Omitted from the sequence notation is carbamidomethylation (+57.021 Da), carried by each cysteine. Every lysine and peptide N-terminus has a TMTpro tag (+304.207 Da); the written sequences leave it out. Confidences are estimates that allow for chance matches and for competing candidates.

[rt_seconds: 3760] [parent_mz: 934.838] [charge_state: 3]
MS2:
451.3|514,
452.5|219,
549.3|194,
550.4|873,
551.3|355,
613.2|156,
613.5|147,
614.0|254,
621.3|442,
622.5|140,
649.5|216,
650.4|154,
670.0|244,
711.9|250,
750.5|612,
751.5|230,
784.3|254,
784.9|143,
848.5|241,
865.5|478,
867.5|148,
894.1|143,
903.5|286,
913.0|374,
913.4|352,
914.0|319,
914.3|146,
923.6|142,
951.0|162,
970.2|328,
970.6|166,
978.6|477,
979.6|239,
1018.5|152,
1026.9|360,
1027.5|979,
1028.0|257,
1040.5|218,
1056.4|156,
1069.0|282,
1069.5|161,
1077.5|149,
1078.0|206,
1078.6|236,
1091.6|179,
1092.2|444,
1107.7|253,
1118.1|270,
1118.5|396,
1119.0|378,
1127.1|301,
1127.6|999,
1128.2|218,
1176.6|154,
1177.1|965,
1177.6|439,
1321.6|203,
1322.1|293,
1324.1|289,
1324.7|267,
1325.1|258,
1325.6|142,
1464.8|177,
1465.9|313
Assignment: GAGMPGQHGQITQQELDTVVK
Probability: 0.99
Alternatives: none found
Modifications: only the fixed ones | Intensity explained: 45% | Backbone bonds with an ion: 14 of 20 | From protein: Protein ERGIC-53 (LMAN1, P49257) | Protein positions: 374-394 | Protein's organism: Homo sapiens
Fragment annotation: 451.3 [y1], 549.3 [b9^2], 550.4 [y2], 551.3 [y2+i], 613.2 [b10^2], 621.3 [b4], 622.5 [b4+i], 649.5 [y3], 670.0 [b11^2], 750.5 [y4], 751.5 [y4+i], 784.3 [b13^2], 848.5 [b14^2 or y5-NH3], 865.5 [y5], 903.5 [b7], 913.0 [b15^2], 978.6 [y6], 979.6 [y6+i], 1026.9 [b17^2], 1040.5 [b8], 1069.0 [b18-NH3^2 or b18-H2O^2], 1078.0 [b18^2], 1091.6 [y17^2], 1107.7 [y7], 1118.1 [b19-H2O^2], 1127.1 [b19^2], 1176.6 [b20^2 or y19-H2O^2], 1464.8 [y10]

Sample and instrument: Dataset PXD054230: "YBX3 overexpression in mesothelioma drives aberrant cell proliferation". Derived from Homo sapiens. The study examines changes in RNA-binding proteins in malignant pleural mesothelioma using orthogonal organic phase separation (OOPS). Interfaces (RNA-bound proteins) and inputs (total proteome) of three patient-derived mesothelioma cell lines and healthy primary control cells grown under standard conditions were TMT-multiplexed and analysed, with each deposited result covering all cell lines. Recorded for this sample: material: cultured cells; mixed conditions: mesothelioma patient-derived cell lines 7T, 8T, 13T and healthy primary control cells. Proteins were proteolysed with trypsin. Fragmentation: CID; instrument: Orbitrap Fusion Lumos. Fragment tolerance: 0.5 m/z.